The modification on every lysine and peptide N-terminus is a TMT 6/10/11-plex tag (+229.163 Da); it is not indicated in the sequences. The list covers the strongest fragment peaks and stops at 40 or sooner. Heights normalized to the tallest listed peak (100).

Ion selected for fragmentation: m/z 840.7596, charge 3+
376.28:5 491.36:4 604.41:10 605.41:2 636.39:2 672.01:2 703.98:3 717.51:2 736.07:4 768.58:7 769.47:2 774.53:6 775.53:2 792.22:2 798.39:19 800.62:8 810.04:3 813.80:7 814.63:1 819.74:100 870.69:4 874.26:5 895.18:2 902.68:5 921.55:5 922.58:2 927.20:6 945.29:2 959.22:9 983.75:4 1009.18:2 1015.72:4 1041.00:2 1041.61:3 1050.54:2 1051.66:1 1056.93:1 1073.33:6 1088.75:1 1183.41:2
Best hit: DRYM(ox)SPM(ox)EAQEFGILDK
Match confidence: secure
Elemental formula: C104[13C]8H176N24[15N]2O35S2
Monoisotopic mass: 2519.2442 Da
Mass error: +5.1 ppm
Matched intensity: 28%
Source protein: ATP-dependent Clp protease proteolytic subunit, mitochondrial (CLPP, Q16740)
Residues: 227-243
Precursor neutral mass: 2519.257 Da
What each peak is: y1 (376.28), y2 (491.36), y3 (604.41), y3 iso1 (605.41), b9^2 (672.01), y4 (717.51), b10^2 (736.07), y5 (774.53), y5 iso1 (775.53), b11^2 (800.62), b13^2 (902.68), y6 (921.55), y6 iso1 (922.58), b14^2 (959.22), b15^2 (1015.72), y7 (1050.54), y7 iso1 (1051.66)

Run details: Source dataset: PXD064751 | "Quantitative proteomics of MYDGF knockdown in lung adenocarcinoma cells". The sample is from Homo sapiens. Proteins were proteolysed with trypsin. Acquisition details: instrument Orbitrap Fusion Lumos, fragmentation CID. Fragment m/z values are accurate only to about 0.5.